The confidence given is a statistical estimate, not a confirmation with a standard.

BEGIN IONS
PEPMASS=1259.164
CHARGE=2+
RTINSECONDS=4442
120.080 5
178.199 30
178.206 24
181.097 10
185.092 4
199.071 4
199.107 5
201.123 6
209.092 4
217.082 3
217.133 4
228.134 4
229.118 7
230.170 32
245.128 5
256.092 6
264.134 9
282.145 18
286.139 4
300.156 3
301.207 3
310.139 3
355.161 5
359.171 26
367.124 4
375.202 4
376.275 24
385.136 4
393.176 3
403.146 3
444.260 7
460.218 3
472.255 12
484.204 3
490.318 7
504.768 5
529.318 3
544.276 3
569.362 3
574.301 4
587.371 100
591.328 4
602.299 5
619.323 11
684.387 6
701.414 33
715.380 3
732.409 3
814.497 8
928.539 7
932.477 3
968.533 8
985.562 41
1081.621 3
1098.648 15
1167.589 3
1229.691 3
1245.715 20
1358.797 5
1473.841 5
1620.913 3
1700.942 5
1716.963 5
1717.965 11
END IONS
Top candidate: VEGSEPTTPFNLFIGNLNPNK(+229.16)
Confidence in the match: 99%
Calculated monoisotopic mass: 2516.3114 Da
Cleavages seen: 13 of 20
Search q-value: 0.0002
Protein's organism: Mus musculus
Order not fixed by the main ion series: V1-E2, S4-T8, P9-N11
Annotation: y3 (587.371), y7 (985.562), y4 (701.414), intact tag (230.170), int(PFN) (359.171), y1 (376.275), y9 (1245.715), int(PTT-H2O) (282.145), y8 (1098.648), int(PFNL) (472.255), int(PFNLF) (619.323), int(PT-H2O) (181.097), y7-NH3 (968.533), y5 (814.497), b2 (229.118), y2 (490.318), y6 (928.539), a2 (201.123), y4-NH3 (684.387), int(PF) (245.128), int(PT) (199.107), b4-H2O (355.161), y10 (1358.797), y13 (1716.963), Imm-F (120.080), int(SE-H2O) (199.071), b3 (286.139), int(PF-CO) (217.133), int(FNL) (375.202), int(NL) (228.134), b5-H2O (484.204), int(PTTPF) (544.276), y8-NH3 (1081.621), int(EGSE) (403.146), int(PFNLFI) (732.409), int(PTT) (300.156), y3-H2O (569.362), int(TPFN) (460.218), int(SE) (217.082)

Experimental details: Origin (species): Mus musculus. Digestion: trypsin. MS/MS on Orbitrap Fusion Lumos, fragmentation by HCD.